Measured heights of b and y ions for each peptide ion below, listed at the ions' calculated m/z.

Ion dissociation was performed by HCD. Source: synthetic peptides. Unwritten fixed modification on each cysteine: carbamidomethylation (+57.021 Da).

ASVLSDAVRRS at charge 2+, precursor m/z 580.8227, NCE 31
1. moz: 294.6824, h: 1000, ann: y5^2
2. moz: 528.3015, h: 420, ann: b10^2
3. moz: 588.3576, h: 260, ann: y5
4. moz: 258.1448, h: 210, ann: b3
5. moz: 452.2540, h: 140, ann: y8^2
6. moz: 501.7882, h: 120, ann: y9^2
7. moz: 545.3042, h: 120, ann: y10^2
8. moz: 573.2878, h: 110, ann: b6
9. moz: 371.2289, h: 90, ann: b4
10. moz: 790.4166, h: 90, ann: y7
11. moz: 159.0764, h: 80, ann: b2
12. moz: 106.0499, h: 70, ann: y1
13. moz: 262.1510, h: 70, ann: y2
14. moz: 352.1959, h: 70, ann: y6^2
15. moz: 903.5007, h: 50, ann: y8
16. moz: 395.7119, h: 40, ann: y7^2
17. moz: 899.4945, h: 40, ann: b9
18. moz: 458.2609, h: 30, ann: b5

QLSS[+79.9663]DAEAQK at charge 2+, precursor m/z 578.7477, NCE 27
1. moz: 346.2085, h: 1000, ann: y3
2. moz: 915.3455, h: 1000, ann: y8
3. moz: 546.2882, h: 950, ann: y5
4. moz: 147.1128, h: 850, ann: y1
5. moz: 242.1499, h: 750, ann: b2
6. moz: 475.2511, h: 600, ann: y4
7. moz: 828.3135, h: 470, ann: y7
8. moz: 661.3151, h: 460, ann: y6
9. moz: 275.1714, h: 420, ann: y2
10. moz: 1028.4296, h: 240, ann: y9
11. moz: 458.1764, h: 210, ann: y8^2
12. moz: 514.7184, h: 200, ann: y9^2
13. moz: 329.1819, h: 120, ann: b3

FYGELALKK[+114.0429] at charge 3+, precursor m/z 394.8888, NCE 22
1. moz: 502.3347, h: 1000, ann: y3
2. moz: 573.3719, h: 780, ann: y4
3. moz: 389.2507, h: 580, ann: y2
4. moz: 686.4559, h: 480, ann: y5
5. moz: 497.2031, h: 370, ann: b4
6. moz: 311.1390, h: 340, ann: b2
7. moz: 610.2871, h: 310, ann: b5
8. moz: 436.7636, h: 300, ann: y7^2
9. moz: 518.2953, h: 270, ann: y8^2
10. moz: 815.4985, h: 230, ann: y6
11. moz: 408.2529, h: 190, ann: y6^2
12. moz: 343.7316, h: 160, ann: y5^2
13. moz: 681.3243, h: 120, ann: b6
14. moz: 872.5200, h: 120, ann: y7
15. moz: 251.6710, h: 90, ann: y3^2
16. moz: 368.1605, h: 80, ann: b3
17. moz: 287.1896, h: 70, ann: y4^2
18. moz: 261.1557, h: 60, ann: y1

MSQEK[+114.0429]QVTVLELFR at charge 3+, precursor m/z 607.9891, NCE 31
1. moz: 677.3981, h: 1000, ann: y5
2. moz: 877.5142, h: 820, ann: y7
3. moz: 564.3140, h: 590, ann: y4
4. moz: 776.4665, h: 510, ann: y6
5. moz: 435.2714, h: 230, ann: y3
6. moz: 976.5826, h: 180, ann: y8
7. moz: 175.1190, h: 110, ann: y1
8. moz: 945.4459, h: 110, ann: b7
9. moz: 322.1874, h: 100, ann: y2
10. moz: 523.7504, h: 90, ann: b8^2
11. moz: 1046.4935, h: 80, ann: b8
12. moz: 219.0798, h: 70, ann: b2
13. moz: 476.1810, h: 70, ann: b4
14. moz: 339.2027, h: 60, ann: y5^2
15. moz: 423.6924, h: 60, ann: b6^2
16. moz: 673.8932, h: 60, ann: y10^2
17. moz: 845.9598, h: 60, ann: y13^2
18. moz: 1104.6411, h: 60, ann: y9
19. moz: 718.3188, h: 50, ann: b5